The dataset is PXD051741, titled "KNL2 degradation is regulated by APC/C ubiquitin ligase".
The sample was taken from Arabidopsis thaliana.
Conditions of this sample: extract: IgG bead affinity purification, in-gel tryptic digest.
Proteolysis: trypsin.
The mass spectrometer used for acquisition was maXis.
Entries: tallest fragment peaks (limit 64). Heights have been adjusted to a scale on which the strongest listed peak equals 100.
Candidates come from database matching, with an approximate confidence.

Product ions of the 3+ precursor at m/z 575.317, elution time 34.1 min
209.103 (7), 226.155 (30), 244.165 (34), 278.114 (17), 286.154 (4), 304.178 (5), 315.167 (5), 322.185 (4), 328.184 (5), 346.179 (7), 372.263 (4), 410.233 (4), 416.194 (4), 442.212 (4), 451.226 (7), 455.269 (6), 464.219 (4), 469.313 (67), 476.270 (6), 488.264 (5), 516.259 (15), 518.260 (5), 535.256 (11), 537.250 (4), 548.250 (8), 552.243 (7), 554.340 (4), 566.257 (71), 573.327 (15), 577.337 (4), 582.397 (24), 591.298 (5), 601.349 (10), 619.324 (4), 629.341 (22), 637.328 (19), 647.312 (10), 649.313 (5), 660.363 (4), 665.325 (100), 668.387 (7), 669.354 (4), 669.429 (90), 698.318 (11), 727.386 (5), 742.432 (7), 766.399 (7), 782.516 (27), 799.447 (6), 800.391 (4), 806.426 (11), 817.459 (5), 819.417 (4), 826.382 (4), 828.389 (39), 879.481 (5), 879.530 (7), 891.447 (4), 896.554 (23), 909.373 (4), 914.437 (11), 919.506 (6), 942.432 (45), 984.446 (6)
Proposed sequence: HAIEDVYNISLPKPK
Reliability: almost certain
Alternatives: none
Calculated mass: 1722.9305 Da
Bond coverage: 12 of 14
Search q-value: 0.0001
Measured neutral mass: 1722.929 Da
Fragment assignments:
209.103 7 b2+
226.155 30 y2-H2O+
244.165 34 y2+
278.114 17 internal-YN
286.154 4 n/a
304.178 5 b3-H2O+
315.167 5 internal-NIS
322.185 4 b3+
328.184 5 n/a
346.179 7 n/a
372.263 4 y3+
410.233 4 n/a
416.194 4 n/a
442.212 4 n/a
451.226 7 b4+
455.269 6 n/a
464.219 4 n/a
469.313 67 y4+
476.270 6 n/a
488.264 5 n/a
516.259 15 n/a
518.260 5 n/a
535.256 11 n/a
537.250 4 n/a
548.250 8 b5-H2O+
552.243 7 n/a
554.340 4 n/a
566.257 71 b5+
573.327 15 n/a
577.337 4 n/a
582.397 24 y5+
591.298 5 n/a
601.349 10 n/a
619.324 4 n/a
629.341 22 n/a
637.328 19 a6+
647.312 10 b6-H2O+
649.313 5 n/a
660.363 4 n/a
665.325 100 b6+
668.387 7 n/a
669.354 4 n/a
669.429 90 y6+
698.318 11 n/a
727.386 5 n/a
742.432 7 n/a
766.399 7 n/a
782.516 27 y7+
799.447 6 n/a
800.391 4 a7+
806.426 11 n/a
817.459 5 n/a
819.417 4 n/a
826.382 4 n/a
828.389 39 b7+
879.481 5 n/a
879.530 7 y8-NH3+
891.447 4 n/a
896.554 23 y8+
909.373 4 n/a
914.437 11 a8+
919.506 6 n/a
942.432 45 b8+
984.446 6 n/a